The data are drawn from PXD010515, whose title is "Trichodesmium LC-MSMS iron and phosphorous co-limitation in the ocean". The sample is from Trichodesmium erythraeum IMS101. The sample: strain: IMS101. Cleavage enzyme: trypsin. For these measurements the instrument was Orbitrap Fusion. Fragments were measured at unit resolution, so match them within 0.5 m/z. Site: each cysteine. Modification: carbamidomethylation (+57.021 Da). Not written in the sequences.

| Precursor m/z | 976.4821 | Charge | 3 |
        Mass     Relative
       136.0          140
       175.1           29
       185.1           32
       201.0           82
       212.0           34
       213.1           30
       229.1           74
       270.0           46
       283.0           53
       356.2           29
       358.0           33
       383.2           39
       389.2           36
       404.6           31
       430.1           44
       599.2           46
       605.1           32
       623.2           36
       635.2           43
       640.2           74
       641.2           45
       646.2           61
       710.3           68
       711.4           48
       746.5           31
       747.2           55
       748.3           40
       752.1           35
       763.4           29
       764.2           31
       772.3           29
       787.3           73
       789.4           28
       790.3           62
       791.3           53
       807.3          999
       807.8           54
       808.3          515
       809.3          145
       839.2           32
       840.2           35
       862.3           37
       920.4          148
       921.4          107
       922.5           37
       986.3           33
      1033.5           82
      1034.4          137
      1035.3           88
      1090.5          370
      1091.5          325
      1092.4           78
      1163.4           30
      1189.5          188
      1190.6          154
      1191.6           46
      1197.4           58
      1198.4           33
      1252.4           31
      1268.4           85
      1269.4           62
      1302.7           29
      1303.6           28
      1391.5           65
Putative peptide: DIEPNAFTDTN[Deamidated]GDYAIVGLLPGTYTLR
How sure: 0.40
Other contenders: none
Neutral mass: 2926.424 Da
Labelled peaks: 136.0 = imm Y; 175.1 = y1; 201.0 = a2; 229.1 = b2; 270.0 = y2-H2O; 358.0 = b3; 389.2 = y3; 623.2 = b6-NH3; 640.2 = b6; 710.3 = y6; 787.3 = b7; 789.4 = y7-H2O; 790.3 = y7-NH3; 807.3 = y7; 920.4 = y8; 921.4 = y8 M+1; 1033.5 = y9; 1090.5 = y10; 1091.5 = y10 M+1; 1189.5 = y11; 1190.6 = y11 M+1; 1302.7 = y12; 1303.6 = y12 M+1; 1391.5 = b13